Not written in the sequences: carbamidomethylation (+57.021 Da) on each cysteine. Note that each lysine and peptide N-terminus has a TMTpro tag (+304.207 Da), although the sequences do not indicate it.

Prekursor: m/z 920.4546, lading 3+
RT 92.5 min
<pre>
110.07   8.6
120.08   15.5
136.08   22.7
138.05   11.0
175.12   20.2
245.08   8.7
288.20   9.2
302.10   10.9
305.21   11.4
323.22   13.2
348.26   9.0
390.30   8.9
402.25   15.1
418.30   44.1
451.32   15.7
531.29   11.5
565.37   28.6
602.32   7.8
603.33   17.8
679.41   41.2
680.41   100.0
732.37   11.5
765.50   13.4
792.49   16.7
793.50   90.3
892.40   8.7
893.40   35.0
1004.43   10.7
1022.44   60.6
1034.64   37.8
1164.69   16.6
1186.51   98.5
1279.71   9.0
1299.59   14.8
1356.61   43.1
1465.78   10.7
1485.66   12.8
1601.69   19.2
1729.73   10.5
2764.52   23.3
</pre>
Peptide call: IFNIQLEDEGLYECEAENIR, probability 90%
Calculated mass: 2758.3445 Da; Mass error: -0.9 ppm; Explained intensity: 27%; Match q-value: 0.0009; Source protein: Contactin-1 (Cntn1, Q63198); Taxon: Rattus norvegicus; Order taken from the database: Q5-E15
Fragment annotation: [(175.12, "y1"), (288.20, "y2"), (402.25, "y3"), (531.29, "y4"), (602.32, "y5"), (418.30, "b1"), (565.37, "b2"), (679.41, "b3"), (792.49, "b4"), (390.30, "a1"), (302.10, "int. DEG"), (120.08, "immonium F"), (136.08, "immonium Y"), (305.21, "intact tag")]

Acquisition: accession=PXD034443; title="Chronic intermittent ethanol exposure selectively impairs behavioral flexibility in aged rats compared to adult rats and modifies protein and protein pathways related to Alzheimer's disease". Source organism: Rattus norvegicus. Conditions of this sample: material: hippocampus; time: aged (70 weeks old at start); tmt mix: ethanol gavage and water gavage rats; fraction: 21. The enzyme used for digestion was trypsin. The experiment used Q Exactive HF as its mass spectrometer.